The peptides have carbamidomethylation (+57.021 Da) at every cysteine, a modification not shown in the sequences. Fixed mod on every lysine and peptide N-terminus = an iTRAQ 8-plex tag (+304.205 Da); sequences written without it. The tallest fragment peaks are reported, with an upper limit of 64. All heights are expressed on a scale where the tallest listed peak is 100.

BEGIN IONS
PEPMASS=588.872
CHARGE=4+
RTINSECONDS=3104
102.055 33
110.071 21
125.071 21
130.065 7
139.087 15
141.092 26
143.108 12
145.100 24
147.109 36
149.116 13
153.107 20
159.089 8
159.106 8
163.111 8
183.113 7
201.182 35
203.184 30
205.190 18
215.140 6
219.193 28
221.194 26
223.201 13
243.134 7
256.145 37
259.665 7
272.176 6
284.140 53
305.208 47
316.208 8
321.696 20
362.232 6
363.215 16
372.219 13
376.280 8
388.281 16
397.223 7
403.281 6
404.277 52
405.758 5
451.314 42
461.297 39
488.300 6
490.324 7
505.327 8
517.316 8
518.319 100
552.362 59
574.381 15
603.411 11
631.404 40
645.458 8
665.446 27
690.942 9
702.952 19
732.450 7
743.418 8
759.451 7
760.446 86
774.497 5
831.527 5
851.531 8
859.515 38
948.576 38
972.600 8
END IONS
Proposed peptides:
- VNLEVIKPWITK (0.99)
Modifications: only the fixed ones | Monoisotopic mass: 2351.4709 Da | Intensity explained: 55% | Cleavages seen: 11 of 11 | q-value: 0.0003 | Measured neutral mass: 2351.459 Da
Fragment matches:
451.314  y1
552.362  y2
665.446  y3
851.531  y4
948.576  y5
690.942  y6 2+
404.277  b1
518.319  b2
631.404  b3
760.446  b4
859.515  b5
972.600  b6
702.952  b7 2+
743.418  b4-NH3
376.280  a1
490.324  a2
603.411  a3
732.450  a4
215.140  internal IT
243.134  internal LE
256.145  internal PW-CO
284.140  internal PW
397.223  internal PWI
645.458  internal VIK
774.497  internal EVIK
102.055  immonium E
159.089  immonium W

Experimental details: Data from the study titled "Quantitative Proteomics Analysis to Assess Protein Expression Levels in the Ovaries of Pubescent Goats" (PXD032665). The biological material was derived from Capra hircus. Sample conditions: strain: Anhui white goat; material: ovary; itraq mix: prepubertal and pubertal ovaries. Protease used: trypsin. Acquired on Q Exactive HF.